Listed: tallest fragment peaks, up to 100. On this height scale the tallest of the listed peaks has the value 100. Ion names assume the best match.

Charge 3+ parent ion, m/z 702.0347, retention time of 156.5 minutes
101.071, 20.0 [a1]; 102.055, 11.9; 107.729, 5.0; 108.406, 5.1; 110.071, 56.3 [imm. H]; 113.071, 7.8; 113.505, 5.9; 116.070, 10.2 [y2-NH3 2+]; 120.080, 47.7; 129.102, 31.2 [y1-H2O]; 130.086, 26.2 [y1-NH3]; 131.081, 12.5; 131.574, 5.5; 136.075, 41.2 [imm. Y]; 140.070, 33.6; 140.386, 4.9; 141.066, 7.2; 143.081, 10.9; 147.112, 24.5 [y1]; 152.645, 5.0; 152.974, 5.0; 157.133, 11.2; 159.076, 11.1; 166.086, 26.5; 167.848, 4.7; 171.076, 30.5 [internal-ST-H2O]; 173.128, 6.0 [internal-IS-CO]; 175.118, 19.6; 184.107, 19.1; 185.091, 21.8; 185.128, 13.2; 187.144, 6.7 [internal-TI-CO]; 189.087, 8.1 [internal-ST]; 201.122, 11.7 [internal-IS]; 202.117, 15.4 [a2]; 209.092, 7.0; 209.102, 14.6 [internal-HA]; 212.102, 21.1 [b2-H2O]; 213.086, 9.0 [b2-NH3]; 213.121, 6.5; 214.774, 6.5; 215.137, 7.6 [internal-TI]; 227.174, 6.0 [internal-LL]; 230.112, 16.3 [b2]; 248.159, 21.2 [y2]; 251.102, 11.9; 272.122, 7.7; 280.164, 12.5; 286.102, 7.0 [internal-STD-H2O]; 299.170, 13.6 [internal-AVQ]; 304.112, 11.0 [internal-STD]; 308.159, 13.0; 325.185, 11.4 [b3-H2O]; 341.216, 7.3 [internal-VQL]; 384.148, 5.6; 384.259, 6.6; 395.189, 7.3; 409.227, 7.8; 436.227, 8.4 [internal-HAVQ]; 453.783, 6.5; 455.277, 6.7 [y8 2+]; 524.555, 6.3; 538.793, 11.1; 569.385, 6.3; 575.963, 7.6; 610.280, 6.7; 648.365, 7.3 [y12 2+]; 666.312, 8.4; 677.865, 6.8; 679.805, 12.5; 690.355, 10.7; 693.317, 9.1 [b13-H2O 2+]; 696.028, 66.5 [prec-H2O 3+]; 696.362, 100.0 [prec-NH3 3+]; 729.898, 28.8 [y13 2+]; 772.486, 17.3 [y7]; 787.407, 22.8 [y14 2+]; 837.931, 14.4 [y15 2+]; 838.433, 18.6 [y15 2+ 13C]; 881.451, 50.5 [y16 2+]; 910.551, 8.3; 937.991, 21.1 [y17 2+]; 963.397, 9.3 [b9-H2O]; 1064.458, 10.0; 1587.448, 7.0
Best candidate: QTISTDYGDTLHAVQLLTK
Match probability: 0.99
Not ruled out: none
Modifications: none
Calculated monoisotopic mass: 2103.0848 Da
Bonds covered: 10 of 18
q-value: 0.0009
Neutral mass: 2103.082 Da
Residues the ladder does not order: Q1-T2, G8-L11, A13-L17

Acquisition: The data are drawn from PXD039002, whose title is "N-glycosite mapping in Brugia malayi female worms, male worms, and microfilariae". Sample from Brugia malayi. Experimental condition: material: whole worms; time: adult male; treatment: PNGase F deglycosylation in 18O water; extract: total tryptic peptides (no enrichment). Peptides were produced with trypsin as the protease. Acquisition instrument: Q Exactive.